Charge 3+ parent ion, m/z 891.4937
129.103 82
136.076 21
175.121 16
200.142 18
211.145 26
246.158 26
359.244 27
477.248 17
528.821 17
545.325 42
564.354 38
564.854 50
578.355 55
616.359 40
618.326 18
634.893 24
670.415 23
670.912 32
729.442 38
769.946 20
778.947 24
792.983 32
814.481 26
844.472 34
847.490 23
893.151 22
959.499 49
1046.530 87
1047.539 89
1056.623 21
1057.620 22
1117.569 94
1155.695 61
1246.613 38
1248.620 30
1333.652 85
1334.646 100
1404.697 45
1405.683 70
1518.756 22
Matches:
1. AKKPIIYAGGGVIASEASDDLAWLAR [0.98]
Mods: none
Calculated monoisotopic mass: 2671.4334 Da
Precursor mass error: +9.7 ppm
Precursor neutral mass: 2671.459 Da
Order not fixed by the main ion series: A1-K2, K3-G11
Annotated peaks: 136.076 Imm-Y, 175.121 y(1), 200.142 b(2), 211.145 internal-PI, 246.158 y(2), 359.244 y(3), 528.821 b(11)(2+), 545.325 y(4), 578.355 b(12)(2+), 616.359 y(5), 634.893 b(13)(2+), 670.415 b(14)(2+), 670.912 b(14)(2+) isotope, 729.442 y(6), 769.946 b(16)-17(2+), 844.472 y(7), 959.499 y(8), 1046.530 y(9), 1047.539 y(9) isotope, 1056.623 b(11), 1057.620 b(11) isotope, 1117.569 y(10), 1155.695 b(12), 1246.613 y(11), 1333.652 y(12), 1334.646 y(12) isotope, 1404.697 y(13)

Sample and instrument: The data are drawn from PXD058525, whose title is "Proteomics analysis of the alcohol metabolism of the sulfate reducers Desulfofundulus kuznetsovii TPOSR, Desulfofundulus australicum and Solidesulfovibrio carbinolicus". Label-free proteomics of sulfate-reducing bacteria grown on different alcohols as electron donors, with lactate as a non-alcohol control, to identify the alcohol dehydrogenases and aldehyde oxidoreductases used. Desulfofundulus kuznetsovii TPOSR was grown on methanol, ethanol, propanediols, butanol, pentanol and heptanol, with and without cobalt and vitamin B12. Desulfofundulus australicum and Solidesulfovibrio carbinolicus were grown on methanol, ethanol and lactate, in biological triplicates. Experimental condition: material: cells; genotype: wild type; treatment: electron donor: ethanol; dose: 20 mM; medium: sulfate basal medium with cobalt and vitamin B12; time: mid-exponential phase. Proteins were cut into peptides with trypsin. MS2 spectra: HCD, acquired on Orbitrap Exploris 480.